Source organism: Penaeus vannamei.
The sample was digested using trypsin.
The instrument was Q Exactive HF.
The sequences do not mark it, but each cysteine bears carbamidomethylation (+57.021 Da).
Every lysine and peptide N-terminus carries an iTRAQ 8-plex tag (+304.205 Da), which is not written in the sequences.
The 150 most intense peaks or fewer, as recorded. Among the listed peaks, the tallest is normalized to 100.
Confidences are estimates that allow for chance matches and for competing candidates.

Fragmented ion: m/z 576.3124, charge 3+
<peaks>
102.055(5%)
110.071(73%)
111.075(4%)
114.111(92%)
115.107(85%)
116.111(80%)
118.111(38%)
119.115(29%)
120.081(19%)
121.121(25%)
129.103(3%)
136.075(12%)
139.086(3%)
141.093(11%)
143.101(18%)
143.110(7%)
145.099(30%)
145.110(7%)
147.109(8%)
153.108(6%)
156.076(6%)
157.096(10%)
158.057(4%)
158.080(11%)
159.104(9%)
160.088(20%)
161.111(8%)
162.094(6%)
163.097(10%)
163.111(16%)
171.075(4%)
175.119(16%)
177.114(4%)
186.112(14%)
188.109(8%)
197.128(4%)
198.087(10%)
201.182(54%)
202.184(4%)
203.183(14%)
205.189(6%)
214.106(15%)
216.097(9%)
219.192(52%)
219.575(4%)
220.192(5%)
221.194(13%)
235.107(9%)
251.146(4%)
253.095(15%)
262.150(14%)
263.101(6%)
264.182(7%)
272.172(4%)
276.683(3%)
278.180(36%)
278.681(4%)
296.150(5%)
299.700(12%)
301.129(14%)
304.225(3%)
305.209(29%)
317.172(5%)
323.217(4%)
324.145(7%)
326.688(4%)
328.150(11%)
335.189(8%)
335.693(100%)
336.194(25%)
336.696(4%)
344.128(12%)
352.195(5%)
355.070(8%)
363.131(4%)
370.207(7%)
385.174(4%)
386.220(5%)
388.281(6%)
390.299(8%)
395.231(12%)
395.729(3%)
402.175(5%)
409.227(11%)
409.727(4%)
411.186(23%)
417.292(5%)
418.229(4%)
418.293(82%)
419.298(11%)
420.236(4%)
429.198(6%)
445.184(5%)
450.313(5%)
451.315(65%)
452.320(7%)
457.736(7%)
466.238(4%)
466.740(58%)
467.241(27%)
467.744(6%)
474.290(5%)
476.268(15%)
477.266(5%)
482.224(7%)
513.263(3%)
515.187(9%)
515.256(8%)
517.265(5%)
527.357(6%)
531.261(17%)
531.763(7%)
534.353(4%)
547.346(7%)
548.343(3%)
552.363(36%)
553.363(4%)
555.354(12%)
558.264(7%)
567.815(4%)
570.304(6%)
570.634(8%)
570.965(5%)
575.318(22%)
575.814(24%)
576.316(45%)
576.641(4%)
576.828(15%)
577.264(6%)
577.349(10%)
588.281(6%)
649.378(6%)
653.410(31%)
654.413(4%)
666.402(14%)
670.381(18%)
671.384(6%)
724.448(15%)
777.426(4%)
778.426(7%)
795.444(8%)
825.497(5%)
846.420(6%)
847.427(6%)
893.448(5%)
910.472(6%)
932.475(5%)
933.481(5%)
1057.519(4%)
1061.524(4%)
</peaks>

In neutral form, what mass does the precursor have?
Neutral mass = 3 × (m/z − 1.00728) = 1725.915 Da.

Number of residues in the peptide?
Length: 9 residues.

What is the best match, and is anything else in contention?
LHDFDENTK
Reliability: 0.99
Lower-ranked matches: none in contention

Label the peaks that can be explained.
b3++ at 335.693, reporter at 114.111, reporter at 115.107, b1 at 418.293, reporter at 116.111, imm. H at 110.071, y1 at 451.315, b5++ at 466.740, reporter at 118.111, b2++ at 278.180, y2 at 552.363, reporter at 119.115, tag ion at 305.209, b5++ isotope at 467.241, b3++ isotope at 336.194, reporter at 121.121, b3 at 670.381, b6++ at 531.261, y3 at 666.402, b2 at 555.354, b1 isotope at 419.298, b4++ at 409.227, internal NT-H2O at 198.087, internal HDFD at 515.187, internal NT at 216.097, internal DF-CO at 235.107, y4 at 795.444, a1 at 390.299, precursor-NH3+++ at 570.634, y1 isotope at 452.320, b6++ isotope at 531.763, b5-H2O++ at 457.736, y4-NH3 at 778.426, y3-NH3 at 649.378, a2 at 527.357, precursor-H2O+++ at 570.304, b7++ at 588.281, y5 at 910.472, b3 isotope at 671.384, internal DF at 263.101, b5++ 2nd isotope at 467.744, imm. E at 102.055, b5 at 932.475, b5 isotope at 933.481, y5-NH3 at 893.448, precursor-NH3+++ isotope at 570.965, b3-H2O++ at 326.688, y2 isotope at 553.363, b4++ isotope at 409.727, y4-H2O at 777.426, b3++ 2nd isotope at 336.696, b2++ isotope at 278.681, imm. H isotope at 111.075, b6 at 1061.524, y2-H2O at 534.353, y2++ at 276.683

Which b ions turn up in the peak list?
b1, b2, b3, b4, b5, b6 and b7.

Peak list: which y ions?
y1, y2, y3, y4 and y5.

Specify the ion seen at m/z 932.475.
The annotation at m/z 932.475 is b5, which stands for the first 5 residues (LHDFD), charge 1+.